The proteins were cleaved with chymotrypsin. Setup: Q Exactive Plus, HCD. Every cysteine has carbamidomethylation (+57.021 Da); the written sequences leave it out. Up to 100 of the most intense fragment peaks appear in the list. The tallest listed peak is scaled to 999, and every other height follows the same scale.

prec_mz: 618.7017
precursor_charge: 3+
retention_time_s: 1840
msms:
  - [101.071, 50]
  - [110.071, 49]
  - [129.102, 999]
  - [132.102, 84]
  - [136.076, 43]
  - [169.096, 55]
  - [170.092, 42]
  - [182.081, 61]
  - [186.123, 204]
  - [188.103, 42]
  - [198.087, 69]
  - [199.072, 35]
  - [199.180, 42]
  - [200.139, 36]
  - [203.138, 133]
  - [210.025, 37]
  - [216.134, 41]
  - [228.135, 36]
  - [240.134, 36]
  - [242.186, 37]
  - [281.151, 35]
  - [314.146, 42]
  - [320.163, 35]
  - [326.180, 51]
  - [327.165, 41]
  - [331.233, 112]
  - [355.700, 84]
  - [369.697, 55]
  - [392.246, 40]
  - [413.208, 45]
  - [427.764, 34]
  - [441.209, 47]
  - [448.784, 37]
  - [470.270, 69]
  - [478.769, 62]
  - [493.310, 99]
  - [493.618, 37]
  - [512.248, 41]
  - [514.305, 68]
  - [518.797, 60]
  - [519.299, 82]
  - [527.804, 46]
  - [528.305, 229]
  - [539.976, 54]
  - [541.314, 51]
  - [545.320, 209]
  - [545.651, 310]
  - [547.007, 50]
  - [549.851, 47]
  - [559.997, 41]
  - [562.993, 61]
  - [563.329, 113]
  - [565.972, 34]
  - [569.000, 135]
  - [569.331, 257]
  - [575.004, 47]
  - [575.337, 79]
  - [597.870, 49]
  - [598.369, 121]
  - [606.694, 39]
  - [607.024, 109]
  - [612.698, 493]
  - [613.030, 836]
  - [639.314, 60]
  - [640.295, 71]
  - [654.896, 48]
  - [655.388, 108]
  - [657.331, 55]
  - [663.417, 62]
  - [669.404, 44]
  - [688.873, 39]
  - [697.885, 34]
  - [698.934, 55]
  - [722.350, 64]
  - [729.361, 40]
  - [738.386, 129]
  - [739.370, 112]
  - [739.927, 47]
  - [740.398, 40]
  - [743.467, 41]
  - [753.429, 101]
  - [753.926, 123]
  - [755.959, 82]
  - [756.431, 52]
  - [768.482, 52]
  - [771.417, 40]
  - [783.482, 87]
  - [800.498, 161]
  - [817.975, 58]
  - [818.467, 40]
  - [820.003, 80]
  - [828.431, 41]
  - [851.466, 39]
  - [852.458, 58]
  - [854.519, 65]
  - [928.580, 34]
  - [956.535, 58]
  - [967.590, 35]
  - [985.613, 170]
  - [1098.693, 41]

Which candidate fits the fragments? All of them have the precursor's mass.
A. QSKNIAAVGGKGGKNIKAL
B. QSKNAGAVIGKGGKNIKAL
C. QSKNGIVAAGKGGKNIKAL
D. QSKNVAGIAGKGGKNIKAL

Chosen: B (QSKNAGAVIGKGGKNIKAL).

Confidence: 99%
Marked peaks: [(101.071, "a1"), (132.102, "y1"), (186.123, "int(GK)"), (188.103, "a2"), (198.087, "b2-H2O"), (199.072, "b2-NH3"), (200.139, "int(KA)"), (203.138, "y2"), (216.134, "int(SK)"), (228.135, "int(NI)"), (242.186, "int(IK)"), (314.146, "int(NAGA)"), (320.163, "b7-H2O^2"), (326.180, "b3-H2O"), (327.165, "b3-NH3"), (331.233, "y3"), (369.697, "b8-H2O^2"), (441.209, "b4-NH3"), (493.310, "y10^2"), (512.248, "b5-NH3"), (518.797, "b11-H2O^2"), (527.804, "b11^2"), (547.007, "y17^3"), (549.851, "y11^2"), (612.698, "precursor-H2O^3"), (613.030, "precursor-NH3^3"), (639.314, "b7-H2O"), (654.896, "y14-NH3^2"), (657.331, "b7"), (663.417, "y14^2"), (698.934, "y15^2"), (738.386, "b8-H2O"), (739.370, "b8-NH3"), (753.429, "b16-H2O^2"), (753.926, "b16-NH3^2"), (755.959, "y16^2"), (800.498, "y8"), (817.975, "b17-NH3^2"), (820.003, "y17^2"), (851.466, "b9-H2O"), (852.458, "b9-NH3"), (854.519, "y18-H2O^2"), (985.613, "y10"), (1098.693, "y11")]